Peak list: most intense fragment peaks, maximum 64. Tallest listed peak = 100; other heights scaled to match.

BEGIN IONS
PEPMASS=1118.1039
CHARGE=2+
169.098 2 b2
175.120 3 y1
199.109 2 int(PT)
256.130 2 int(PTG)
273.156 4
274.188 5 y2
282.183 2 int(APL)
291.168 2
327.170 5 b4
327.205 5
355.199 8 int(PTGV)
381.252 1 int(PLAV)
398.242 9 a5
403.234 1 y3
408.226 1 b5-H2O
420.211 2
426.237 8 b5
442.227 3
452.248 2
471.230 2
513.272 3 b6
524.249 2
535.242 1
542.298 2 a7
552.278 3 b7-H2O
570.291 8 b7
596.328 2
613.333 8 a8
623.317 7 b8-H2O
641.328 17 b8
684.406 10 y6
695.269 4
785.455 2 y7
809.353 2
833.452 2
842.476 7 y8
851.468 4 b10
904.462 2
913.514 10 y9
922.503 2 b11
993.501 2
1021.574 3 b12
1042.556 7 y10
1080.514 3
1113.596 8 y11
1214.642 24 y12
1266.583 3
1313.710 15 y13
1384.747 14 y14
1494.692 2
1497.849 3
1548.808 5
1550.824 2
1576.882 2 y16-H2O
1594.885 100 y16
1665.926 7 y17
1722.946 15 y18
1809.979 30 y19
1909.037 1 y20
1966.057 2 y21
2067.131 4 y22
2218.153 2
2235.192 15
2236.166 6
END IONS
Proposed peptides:
1. APTGVSGAPLAVTAEAGTPLAEVR, 99%
Mods: none
Explained intensity: 83%
Backbone bonds with an ion: 19 of 23
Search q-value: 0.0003
Species: Streptomyces rimosus
Observed mass: 2234.193 Da
Stretches of unproven order: A1-P2, P9-L10, P19-A21

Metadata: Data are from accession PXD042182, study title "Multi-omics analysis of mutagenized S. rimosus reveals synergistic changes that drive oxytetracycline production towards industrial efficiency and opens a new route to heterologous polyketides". Biological source: Streptomyces rimosus subsp. rimosus. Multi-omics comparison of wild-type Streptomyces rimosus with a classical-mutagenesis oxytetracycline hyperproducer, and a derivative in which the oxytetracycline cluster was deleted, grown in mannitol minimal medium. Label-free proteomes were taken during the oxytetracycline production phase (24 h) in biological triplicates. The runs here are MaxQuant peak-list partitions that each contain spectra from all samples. Proteolytic enzyme: trypsin. These spectra were measured on Q Exactive HF. The peak lists were processed by MaxQuant, which moves fragments of known charge to their 1+ m/z.